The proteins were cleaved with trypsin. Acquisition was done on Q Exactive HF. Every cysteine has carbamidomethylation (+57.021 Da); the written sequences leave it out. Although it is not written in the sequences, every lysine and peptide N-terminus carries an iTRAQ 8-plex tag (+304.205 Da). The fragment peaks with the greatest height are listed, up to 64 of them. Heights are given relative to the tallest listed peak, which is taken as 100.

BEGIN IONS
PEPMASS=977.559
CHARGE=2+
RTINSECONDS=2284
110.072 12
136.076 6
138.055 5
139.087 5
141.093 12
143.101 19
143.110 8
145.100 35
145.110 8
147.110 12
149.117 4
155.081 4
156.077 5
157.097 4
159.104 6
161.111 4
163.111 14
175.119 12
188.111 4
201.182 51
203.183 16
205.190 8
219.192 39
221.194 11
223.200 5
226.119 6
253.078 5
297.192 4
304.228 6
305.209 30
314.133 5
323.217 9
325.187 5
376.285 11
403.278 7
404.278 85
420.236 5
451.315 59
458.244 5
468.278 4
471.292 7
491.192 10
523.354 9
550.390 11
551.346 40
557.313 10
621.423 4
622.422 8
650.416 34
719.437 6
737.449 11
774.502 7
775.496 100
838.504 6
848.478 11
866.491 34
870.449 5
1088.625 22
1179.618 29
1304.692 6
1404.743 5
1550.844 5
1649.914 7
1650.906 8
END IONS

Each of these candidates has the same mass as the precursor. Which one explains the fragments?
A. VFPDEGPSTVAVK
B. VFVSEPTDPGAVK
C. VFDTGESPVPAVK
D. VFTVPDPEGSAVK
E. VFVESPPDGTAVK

Final answer: B, VFVSEPTDPGAVK.

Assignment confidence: 0.99
Interpreted peaks:
451.315: y1
550.390: y2
621.423: y3
775.496: y5
1088.625: y8
1304.692: y10
1550.844: y12
404.278: b1
551.346: b2
650.416: b3
737.449: b4
866.491: b5
1179.618: b8
1404.743: b11
719.437: b4-18
848.478: b5-18
376.285: a1
523.354: a2
622.422: a3
155.081: int. PG
226.119: int. PGA
314.133: int. SEP
325.187: int. PGAV